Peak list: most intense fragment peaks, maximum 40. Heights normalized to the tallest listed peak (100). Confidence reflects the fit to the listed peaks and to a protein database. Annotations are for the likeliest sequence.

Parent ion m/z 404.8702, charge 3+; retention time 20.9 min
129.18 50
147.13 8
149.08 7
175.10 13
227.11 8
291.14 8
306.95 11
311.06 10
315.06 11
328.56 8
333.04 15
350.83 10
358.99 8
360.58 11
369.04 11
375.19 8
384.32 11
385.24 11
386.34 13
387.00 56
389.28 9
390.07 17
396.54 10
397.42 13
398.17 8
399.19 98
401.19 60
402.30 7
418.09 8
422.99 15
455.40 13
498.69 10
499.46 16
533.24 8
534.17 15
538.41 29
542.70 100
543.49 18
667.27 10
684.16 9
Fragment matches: 175.10 y1+, 401.19 y3+, 538.41 y4+, 667.27 y5+, 499.46 y8++, 542.70 y9++, 418.09 b4+, 455.40 b8++, 399.19 precursor-H2O+++, 402.30 y3+ isotope
Suggested sequence: KSSDKQ[Deamidated]HPER
P(correct): 0.98
Next best: none found
Elemental formula: C49H81N17O19 | Monoisotopic mass: 1211.5895 Da | Error: -0.6 ppm | Matched intensity: 46% | Bonds covered: 8 of 9 | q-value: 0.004 | Order not shown by the fragments: S3-D4

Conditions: Cleaved with trypsin. Ions fragmented via HCD. Fragment m/z values are accurate only to about 0.5.